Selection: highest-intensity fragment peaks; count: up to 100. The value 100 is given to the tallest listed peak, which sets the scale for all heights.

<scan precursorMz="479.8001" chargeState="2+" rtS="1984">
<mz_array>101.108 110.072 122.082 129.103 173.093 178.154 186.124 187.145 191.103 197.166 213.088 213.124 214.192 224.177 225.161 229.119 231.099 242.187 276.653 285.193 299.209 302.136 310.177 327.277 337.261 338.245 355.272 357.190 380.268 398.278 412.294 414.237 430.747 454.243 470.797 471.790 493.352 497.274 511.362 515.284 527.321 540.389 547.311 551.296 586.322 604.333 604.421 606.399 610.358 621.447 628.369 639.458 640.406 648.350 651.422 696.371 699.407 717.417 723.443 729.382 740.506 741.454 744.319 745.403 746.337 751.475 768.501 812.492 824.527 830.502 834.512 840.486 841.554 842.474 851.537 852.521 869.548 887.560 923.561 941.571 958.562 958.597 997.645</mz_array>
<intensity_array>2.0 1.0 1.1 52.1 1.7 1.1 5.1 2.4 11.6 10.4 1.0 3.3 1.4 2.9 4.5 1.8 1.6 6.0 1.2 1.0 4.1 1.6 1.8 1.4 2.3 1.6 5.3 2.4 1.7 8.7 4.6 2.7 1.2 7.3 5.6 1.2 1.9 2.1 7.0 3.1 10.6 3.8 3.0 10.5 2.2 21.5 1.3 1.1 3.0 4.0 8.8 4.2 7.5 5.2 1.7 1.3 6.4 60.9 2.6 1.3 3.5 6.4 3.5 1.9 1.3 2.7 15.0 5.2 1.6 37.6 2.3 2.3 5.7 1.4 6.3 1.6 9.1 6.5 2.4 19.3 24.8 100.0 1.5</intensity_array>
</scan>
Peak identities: {"101.108": "a1", "173.093": "y2-18", "191.103": "y2", "214.192": "a2", "224.177": "b2-18", "225.161": "b2-17", "242.187": "b2", "285.193": "internal GKV", "299.209": "internal LGK", "302.136": "y3-18", "327.277": "a3", "337.261": "b3-18", "338.245": "b3-17", "355.272": "b3", "398.278": "internal LGKV", "412.294": "b4", "414.237": "internal GKVE", "470.797": "precursor-18^2", "540.389": "b5", "547.311": "y5", "586.322": "y6-18", "604.333": "y6", "621.447": "b6-18", "639.458": "b6", "699.407": "y7-18", "717.417": "y7", "740.506": "a7", "751.475": "b7-17", "768.501": "b7", "812.492": "y8-18", "830.502": "y8", "841.554": "a8", "851.537": "b8-18", "852.521": "b8-17", "869.548": "b8", "958.597": "precursor"}
Call: KLLGKVETA (prob. 0.99)
Elemental formula: C43H79N11O13 | Precursor error: -0.2 ppm | Matched intensity: 60% | Bond coverage: 8 of 8 | Protein's organism: Homo sapiens | Residues whose order the peaks leave open: none

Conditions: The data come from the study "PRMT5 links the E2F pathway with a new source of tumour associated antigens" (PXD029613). Organism: Homo sapiens. Recorded for this sample: strain: HCT116; material: colon cancer cells. Data were acquired on peptides that had not been treated with a protease. The mass spectrometer used for acquisition was Orbitrap Fusion Lumos.